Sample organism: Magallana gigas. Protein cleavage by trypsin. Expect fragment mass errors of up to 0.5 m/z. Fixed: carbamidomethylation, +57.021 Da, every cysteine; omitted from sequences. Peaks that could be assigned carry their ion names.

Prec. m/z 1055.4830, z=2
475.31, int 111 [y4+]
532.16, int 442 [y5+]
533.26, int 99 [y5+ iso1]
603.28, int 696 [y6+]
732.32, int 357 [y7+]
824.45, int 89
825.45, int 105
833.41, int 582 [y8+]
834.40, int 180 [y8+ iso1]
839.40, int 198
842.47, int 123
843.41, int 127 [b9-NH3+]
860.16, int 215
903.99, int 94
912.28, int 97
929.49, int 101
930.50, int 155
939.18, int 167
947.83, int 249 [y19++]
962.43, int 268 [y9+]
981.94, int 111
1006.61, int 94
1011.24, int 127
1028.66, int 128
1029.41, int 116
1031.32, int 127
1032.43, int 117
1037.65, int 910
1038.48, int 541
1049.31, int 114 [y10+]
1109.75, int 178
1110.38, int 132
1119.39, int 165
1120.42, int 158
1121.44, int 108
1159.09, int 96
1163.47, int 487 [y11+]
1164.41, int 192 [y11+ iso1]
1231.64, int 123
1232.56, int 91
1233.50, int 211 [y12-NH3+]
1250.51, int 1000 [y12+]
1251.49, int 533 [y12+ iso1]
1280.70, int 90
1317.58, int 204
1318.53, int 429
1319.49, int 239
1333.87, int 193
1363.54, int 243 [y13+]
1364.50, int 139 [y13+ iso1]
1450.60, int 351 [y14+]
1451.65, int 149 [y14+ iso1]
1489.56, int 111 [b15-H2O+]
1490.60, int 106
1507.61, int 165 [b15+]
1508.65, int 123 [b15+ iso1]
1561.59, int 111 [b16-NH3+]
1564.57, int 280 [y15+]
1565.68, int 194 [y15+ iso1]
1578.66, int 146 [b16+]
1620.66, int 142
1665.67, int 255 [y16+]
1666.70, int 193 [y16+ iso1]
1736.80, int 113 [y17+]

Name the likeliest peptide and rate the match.
SQSAATNSLSNSETEAGSVNR
Estimated probability: 99%
Runners-up: none close